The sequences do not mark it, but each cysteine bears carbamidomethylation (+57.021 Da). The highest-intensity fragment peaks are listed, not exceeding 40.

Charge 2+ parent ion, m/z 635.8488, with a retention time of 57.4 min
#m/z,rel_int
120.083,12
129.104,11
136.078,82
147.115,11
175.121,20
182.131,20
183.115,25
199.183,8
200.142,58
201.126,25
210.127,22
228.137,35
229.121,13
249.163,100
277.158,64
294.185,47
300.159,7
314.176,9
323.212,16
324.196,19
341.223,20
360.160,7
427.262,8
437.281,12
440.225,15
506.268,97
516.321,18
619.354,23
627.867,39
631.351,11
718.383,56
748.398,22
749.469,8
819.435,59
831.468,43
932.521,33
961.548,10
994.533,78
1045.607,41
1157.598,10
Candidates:
- LYYLSDLIDR | 99%
Mods: none
Elemental formula: C59H91N13O18
Theoretical neutral mass: 1269.6605 Da
Mass error: +17.7 ppm
Matched intensity: 46%
Bond coverage: 7 of 9
Residues whose order the peaks leave open: L7-D9
Annotation:
136.08 → immonium Y
175.12 → y1
183.12 → int. LS-H2O
201.13 → int. LS
229.12 → int. DL
249.16 → a2
277.16 → b2
440.23 → b3
516.32 → y4
631.35 → y5
718.38 → y6
831.47 → y7
994.53 → y8
1157.60 → y9

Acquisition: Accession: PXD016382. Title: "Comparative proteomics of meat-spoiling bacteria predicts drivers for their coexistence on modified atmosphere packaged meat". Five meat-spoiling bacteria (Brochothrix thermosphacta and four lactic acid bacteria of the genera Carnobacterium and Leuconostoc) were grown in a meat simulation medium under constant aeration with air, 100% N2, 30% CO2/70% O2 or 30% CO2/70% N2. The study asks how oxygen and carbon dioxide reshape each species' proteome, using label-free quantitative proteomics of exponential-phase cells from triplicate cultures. Sample conditions: material: bacterial cells; medium: meat simulation medium; time: exponential growth phase. The protease here was trypsin. Setup: Q Exactive HF-X, HCD.